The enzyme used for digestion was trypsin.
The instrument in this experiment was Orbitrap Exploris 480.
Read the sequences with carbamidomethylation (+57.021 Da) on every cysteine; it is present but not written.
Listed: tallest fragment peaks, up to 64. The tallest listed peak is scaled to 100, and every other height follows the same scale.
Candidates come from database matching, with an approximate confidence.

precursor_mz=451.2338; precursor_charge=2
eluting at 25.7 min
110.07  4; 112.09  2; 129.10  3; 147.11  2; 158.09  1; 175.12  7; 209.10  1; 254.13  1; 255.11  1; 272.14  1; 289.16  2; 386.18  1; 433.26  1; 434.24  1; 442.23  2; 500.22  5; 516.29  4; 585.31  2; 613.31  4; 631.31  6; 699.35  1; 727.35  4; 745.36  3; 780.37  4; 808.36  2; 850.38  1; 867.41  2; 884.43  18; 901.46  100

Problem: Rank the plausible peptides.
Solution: NRDNINR [0.99]

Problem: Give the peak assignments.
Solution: 175.12 = y1; 289.16 = y2; 516.29 = y4; 631.31 = y5; 386.18 = b3; 500.22 = b4; 613.31 = b5; 727.35 = b6; 158.09 = y1-NH3; 272.14 = y2-NH3; 254.13 = b2-NH3; 585.31 = a5; 699.35 = a6; 442.23 = precursor-H2O^2; 901.46 = precursor; 112.09 = Imm-R-NH3

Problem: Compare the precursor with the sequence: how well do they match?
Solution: The calculated m/z is 451.2336, so the error is +0.5 ppm.

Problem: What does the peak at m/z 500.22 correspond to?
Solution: That's b4 at m/z 500.22, in other words the first 4 residues (NRDN), charge 1+.

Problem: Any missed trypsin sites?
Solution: 1 in total, after R2.